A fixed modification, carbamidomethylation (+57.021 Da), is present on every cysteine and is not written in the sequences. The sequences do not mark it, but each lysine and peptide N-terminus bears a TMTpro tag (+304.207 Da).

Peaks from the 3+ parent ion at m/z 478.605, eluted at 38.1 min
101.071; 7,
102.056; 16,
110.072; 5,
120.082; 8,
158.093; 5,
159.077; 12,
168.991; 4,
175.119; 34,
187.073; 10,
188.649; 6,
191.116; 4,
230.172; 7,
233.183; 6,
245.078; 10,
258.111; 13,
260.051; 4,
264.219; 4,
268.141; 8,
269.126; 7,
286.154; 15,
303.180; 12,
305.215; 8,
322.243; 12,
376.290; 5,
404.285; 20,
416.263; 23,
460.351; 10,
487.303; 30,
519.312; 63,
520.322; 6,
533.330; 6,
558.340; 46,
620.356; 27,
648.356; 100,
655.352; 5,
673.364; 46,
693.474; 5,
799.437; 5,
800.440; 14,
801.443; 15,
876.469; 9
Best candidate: VDEIDAAIQR
Assignment confidence: 99%
Formula: C55[13C]7H105N15[15N]2O21 | Calculated mass: 1432.7846 Da | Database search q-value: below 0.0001 | Species: Mus musculus | Precursor neutral mass: 1432.793 Da
Peak assignments: 648.356 b3, 519.312 b2, 673.364 y6, 558.340 y5, 175.119 y1, 487.303 y4, 620.356 a3, 416.263 y3, 404.285 b1, 102.056 imm E, 286.154 y2-NH3, 258.111 internal-DAA, 159.077 internal-DA-CO, 303.180 y2, 187.073 internal-DA, 245.078 internal-DE, 876.469 b5, 305.215 intact tag, 101.071 imm Q, 655.352 y6-H2O, 376.290 a1, 158.093 y1-NH3

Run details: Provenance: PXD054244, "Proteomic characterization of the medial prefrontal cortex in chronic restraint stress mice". The sample was prepared from Mus musculus. Experimental condition: material: medial prefrontal cortex. Digest: trypsin. Instrument = Orbitrap Fusion Lumos.